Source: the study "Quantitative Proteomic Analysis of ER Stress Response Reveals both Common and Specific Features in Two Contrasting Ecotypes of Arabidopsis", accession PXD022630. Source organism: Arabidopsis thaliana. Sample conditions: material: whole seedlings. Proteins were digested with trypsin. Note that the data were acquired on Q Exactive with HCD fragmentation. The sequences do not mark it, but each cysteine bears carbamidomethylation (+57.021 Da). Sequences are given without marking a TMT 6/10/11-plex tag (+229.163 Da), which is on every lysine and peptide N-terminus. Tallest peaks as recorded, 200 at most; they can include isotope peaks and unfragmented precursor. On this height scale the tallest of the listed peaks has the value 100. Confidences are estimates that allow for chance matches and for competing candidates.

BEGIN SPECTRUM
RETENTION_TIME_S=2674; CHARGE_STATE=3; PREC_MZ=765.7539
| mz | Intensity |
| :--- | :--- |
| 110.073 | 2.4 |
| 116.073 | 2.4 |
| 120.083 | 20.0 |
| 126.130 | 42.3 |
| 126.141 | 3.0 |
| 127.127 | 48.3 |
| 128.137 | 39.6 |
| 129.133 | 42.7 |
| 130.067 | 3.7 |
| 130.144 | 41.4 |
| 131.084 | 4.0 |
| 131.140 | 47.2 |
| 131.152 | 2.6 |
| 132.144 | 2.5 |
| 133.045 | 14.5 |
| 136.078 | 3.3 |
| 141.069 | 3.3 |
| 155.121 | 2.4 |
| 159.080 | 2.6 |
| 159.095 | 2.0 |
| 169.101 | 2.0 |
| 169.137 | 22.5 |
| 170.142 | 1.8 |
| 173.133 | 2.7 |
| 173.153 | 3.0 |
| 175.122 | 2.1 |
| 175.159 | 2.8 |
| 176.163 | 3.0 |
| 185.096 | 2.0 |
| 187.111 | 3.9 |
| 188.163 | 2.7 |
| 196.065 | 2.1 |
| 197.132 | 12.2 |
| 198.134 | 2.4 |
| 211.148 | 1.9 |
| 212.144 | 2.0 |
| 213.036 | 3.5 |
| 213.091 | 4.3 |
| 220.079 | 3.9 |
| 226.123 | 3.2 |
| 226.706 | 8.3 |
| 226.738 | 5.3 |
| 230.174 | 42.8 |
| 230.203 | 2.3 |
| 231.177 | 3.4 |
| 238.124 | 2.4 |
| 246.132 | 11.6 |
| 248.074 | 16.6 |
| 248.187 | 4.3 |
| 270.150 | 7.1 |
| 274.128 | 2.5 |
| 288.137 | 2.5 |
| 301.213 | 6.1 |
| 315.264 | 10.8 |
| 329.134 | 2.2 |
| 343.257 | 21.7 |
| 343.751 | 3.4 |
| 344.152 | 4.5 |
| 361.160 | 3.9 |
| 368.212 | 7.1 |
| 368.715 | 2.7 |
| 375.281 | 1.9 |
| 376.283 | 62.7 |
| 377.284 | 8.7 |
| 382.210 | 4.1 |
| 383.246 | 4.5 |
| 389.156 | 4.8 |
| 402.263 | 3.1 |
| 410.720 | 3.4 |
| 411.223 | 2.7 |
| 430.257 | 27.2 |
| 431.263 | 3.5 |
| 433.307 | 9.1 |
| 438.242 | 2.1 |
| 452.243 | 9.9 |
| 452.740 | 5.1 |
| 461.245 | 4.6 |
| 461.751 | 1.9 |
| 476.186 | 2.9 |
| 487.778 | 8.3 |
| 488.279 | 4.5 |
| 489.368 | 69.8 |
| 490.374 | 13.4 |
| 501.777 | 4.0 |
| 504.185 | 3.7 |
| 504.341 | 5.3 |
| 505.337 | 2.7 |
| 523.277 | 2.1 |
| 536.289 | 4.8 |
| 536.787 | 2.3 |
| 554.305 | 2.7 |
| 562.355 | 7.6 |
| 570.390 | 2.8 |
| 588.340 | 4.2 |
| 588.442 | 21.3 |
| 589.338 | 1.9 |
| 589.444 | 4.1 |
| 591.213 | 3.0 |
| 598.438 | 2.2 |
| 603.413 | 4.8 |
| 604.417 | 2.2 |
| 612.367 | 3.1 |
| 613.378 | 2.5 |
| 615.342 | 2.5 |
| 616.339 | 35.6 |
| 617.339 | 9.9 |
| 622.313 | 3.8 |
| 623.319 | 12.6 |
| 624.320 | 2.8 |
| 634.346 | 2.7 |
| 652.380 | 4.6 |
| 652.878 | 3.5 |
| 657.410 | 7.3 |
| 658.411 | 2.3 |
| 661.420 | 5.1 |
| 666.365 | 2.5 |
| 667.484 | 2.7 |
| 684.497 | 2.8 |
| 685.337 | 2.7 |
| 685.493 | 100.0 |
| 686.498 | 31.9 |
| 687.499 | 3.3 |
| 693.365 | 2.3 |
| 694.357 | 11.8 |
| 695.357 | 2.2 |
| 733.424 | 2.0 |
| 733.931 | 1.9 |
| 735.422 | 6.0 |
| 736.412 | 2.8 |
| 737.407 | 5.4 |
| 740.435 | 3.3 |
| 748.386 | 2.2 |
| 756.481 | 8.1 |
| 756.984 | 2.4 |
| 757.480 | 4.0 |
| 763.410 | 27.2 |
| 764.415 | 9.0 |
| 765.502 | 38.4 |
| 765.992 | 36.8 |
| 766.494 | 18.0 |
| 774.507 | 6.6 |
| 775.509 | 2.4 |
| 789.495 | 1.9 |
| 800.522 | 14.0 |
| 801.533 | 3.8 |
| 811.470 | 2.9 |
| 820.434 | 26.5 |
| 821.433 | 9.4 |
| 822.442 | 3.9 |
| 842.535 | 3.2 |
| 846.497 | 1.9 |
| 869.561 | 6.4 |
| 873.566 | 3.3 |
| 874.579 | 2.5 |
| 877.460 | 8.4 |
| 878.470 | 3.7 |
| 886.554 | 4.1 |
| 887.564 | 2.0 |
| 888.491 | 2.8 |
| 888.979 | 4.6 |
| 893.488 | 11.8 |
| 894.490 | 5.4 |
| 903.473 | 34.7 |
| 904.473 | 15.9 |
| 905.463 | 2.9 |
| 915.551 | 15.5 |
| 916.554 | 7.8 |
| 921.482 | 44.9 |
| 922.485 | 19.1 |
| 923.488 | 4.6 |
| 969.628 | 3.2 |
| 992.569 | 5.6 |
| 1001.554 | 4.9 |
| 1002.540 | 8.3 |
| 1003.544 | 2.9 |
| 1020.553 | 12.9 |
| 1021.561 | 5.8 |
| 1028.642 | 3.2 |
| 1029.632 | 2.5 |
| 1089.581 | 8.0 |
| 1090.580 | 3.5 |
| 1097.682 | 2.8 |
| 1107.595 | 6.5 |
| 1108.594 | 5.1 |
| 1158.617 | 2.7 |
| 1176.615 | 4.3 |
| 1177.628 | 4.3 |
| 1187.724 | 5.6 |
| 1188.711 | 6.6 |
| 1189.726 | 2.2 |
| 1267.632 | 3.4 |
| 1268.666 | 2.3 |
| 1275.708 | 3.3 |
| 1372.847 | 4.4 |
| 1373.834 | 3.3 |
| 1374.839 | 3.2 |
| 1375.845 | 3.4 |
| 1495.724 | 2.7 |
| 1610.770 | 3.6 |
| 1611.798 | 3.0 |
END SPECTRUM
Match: AEWFGTVSCLDDPVLK (99%)
Elemental formula: C99[13C]8H165N21[15N]2O30S; Cleavages seen: 15 of 15; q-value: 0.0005; Neutral mass: 2294.240 Da; Stretches of unproven order: none
Interpreted peaks:
- 120.083: Imm-F
- 126.130: tag reporter
- 127.127: tag reporter
- 128.137: tag reporter
- 129.133: tag reporter
- 130.144: tag reporter
- 131.084: int. GT-CO
- 131.140: tag reporter
- 131.152: tag reporter
- 132.144: tag reporter iso1
- 133.045: Imm-C(cam)
- 141.069: int. GT-H2O
- 159.080: int. GT
- 159.095: Imm-W
- 169.101: int. VS-H2O
- 169.137: int. PV-CO
- 170.142: int. PV-CO iso1
- 185.096: int. DP-CO
- 187.111: int. VS
- 197.132: int. PV
- 198.134: int. PV iso1
- 213.091: int. DP
- 220.079: int. SC-CO
- 230.174: whole tag
- 231.177: whole tag iso1
- 246.132: int. CL-CO
- 248.074: int. SC
- 274.128: int. CL
- 301.213: b1
- 344.152: int. LDD
- 361.160: int. SCL
- 376.283: y1
- 377.284: y1 iso1
- 389.156: int. CLD
- 402.263: a2
- 430.257: b2
- 431.263: b2 iso1
- 476.186: int. SCLD
- 489.368: y2
- 490.374: y2 iso1
- 504.185: int. CLDD
- 588.340: a3
- 588.442: y3
- 589.338: a3 iso1
- 589.444: y3 iso1
- 616.339: b3
- 617.339: b3 iso1
- 667.484: y4-H2O
- 685.493: y4
- 686.498: y4 iso1
- 687.499: y4 iso2
- 735.422: a4
- 763.410: b4
- 764.415: b4 iso1
- 800.522: y5
- 801.533: y5 iso1
- 820.434: b5
- 821.433: b5 iso1
- 822.442: b5 iso2
- 893.488: a6
- 894.490: a6 iso1
- 903.473: b6-H2O
- 904.473: b6-H2O iso1
- 905.463: b6-H2O iso2
- 915.551: y6
- 916.554: y6 iso1
- 921.482: b6
- 922.485: b6 iso1
- 923.488: b6 iso2
- 992.569: a7
- 1002.540: b7-H2O
- 1003.544: b7-H2O iso1
- 1020.553: b7
- 1021.561: b7 iso1
- 1028.642: y7
- 1029.632: y7 iso1
- 1089.581: b8-H2O
- 1090.580: b8-H2O iso1
- 1107.595: b8
- 1108.594: b8 iso1
- 1267.632: b9
- 1275.708: y9
- 1495.724: b11
- 1610.770: b12
- 1611.798: b12 iso1